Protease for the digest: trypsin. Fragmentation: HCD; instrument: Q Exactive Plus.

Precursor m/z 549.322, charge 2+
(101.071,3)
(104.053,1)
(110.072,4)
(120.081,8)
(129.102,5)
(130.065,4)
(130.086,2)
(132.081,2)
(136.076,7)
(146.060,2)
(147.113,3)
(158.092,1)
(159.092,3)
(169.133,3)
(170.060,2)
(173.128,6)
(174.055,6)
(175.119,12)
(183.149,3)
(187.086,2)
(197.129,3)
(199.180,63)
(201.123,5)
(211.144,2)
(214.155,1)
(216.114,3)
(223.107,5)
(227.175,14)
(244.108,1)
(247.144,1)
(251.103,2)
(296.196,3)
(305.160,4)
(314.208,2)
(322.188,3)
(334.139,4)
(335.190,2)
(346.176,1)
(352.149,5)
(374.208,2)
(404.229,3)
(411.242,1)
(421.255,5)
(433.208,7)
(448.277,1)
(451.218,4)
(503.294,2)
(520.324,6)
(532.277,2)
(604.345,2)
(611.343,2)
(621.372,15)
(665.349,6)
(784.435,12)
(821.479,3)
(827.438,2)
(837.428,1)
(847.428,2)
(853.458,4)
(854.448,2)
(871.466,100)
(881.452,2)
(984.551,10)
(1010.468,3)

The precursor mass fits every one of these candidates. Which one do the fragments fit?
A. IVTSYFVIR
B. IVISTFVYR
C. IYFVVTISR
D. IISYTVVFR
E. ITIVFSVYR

Choice D (IISYTVVFR). Count the b and y ions that match: 4 for A, 2 for B, 4 for C, 10 for D and 2 for E.

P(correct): 99%
Marked peaks: 871.466 (y(7)), 199.180 (a(2)), 621.372 (y(5)), 227.175 (b(2)), 784.435 (y(6)), 175.119 (y(1)), 984.551 (y(8)), 120.081 (F immonium), 136.076 (Y immonium), 173.128 (internal IS-CO), 520.324 (y(4)), 223.107 (internal SY-CO), 421.255 (y(3)), 201.123 (internal IS), 352.149 (internal SYT), 451.218 (internal SYTV), 305.160 (y(2)-NH3), 334.139 (internal SYT-H2O), 853.458 (y(7)-H2O), 322.188 (y(2)), 296.196 (b(3)-H2O), 404.229 (y(3)-NH3), 314.208 (b(3)), 251.103 (internal SY), 854.448 (y(7)-NH3), 604.345 (y(5)-NH3), 503.294 (y(4)-NH3), 158.092 (y(1)-NH3), 247.144 (internal VF)